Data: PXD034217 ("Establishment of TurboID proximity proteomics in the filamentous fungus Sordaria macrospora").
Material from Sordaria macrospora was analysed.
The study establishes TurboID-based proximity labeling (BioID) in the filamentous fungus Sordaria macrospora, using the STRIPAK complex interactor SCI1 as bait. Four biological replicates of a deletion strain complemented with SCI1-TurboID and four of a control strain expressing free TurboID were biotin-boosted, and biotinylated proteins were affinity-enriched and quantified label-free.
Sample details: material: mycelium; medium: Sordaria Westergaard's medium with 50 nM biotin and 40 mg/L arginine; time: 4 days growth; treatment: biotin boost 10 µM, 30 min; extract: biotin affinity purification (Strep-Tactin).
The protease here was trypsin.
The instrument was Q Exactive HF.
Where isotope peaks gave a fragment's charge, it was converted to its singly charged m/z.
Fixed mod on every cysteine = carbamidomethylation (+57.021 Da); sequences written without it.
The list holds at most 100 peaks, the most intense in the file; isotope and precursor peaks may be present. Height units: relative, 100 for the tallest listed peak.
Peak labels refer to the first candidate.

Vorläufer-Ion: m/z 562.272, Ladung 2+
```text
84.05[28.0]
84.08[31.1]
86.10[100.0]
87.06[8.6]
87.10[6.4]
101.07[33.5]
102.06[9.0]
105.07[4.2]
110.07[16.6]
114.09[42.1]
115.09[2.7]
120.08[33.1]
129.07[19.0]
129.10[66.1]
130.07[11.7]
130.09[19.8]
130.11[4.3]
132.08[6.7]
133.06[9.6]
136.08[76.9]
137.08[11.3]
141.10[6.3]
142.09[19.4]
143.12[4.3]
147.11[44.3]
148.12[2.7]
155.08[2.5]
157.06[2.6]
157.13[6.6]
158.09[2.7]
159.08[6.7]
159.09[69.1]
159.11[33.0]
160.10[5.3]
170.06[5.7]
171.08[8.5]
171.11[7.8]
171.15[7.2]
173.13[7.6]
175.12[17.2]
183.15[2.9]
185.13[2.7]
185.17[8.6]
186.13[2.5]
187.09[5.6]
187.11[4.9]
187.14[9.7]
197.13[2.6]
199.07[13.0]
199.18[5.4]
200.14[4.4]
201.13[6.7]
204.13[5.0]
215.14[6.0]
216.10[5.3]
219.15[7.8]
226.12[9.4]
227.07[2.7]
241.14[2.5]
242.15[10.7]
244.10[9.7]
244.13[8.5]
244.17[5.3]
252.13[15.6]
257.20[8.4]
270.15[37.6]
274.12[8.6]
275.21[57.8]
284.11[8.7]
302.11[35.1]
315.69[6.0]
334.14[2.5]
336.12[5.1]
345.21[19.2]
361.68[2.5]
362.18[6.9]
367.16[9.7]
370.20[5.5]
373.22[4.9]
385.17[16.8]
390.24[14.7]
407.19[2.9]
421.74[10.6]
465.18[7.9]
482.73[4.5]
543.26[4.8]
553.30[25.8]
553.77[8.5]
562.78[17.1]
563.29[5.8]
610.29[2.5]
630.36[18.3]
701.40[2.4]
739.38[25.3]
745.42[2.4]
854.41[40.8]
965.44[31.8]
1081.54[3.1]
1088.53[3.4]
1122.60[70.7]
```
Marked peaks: 147.11 -> y(1), 275.21 -> y(2), 390.24 -> y(3), 553.30 -> y(4), 739.38 -> y(5), 370.20 -> y(5)^2+, 854.41 -> y(6), 142.09 -> b(1), 270.15 -> b(2), 385.17 -> b(3), 129.10 -> y(1)-H2O, 130.09 -> y(1)-NH3, 257.20 -> y(2)-H2O, 361.68 -> y(5)-NH3^2+, 965.44 -> y(7)-NH3, 482.73 -> y(7)-H2O^2+, 252.13 -> b(2)-H2O, 367.16 -> b(3)-H2O, 114.09 -> a(1), 242.15 -> a(2), 553.77 -> prec-NH3^2+, 216.10 -> internal QD-CO, 244.10 -> internal QD, 244.13 -> internal DK, 274.12 -> internal DW-CO, 302.11 -> internal DW, 407.19 -> internal YDK, 465.18 -> internal DWY, 84.05 -> imm. Q-NH3, 84.08 -> imm. K-NH3, 86.10 -> imm. L/I, 101.07 -> imm. Q, 136.08 -> imm. Y, 159.09 -> imm. W, 87.10 -> imm. L/I 13C, 130.11 -> y(1)-H2O 13C, 137.08 -> imm. Y 13C, 148.12 -> y(1) 13C, 160.10 -> imm. W 13C
Assignment: [Formyl]-IQDWYDKK
Certainty: very likely
Runners-up: none close
Mods: formylation on the N-terminus | Cleavages seen: 7 of 7 | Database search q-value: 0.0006 | Protein: Keratin, type I cytoskeletal 9 (KRT9, P35527) | Protein positions: 185-192 | Taxon: Homo sapiens | Stretches of unproven order: none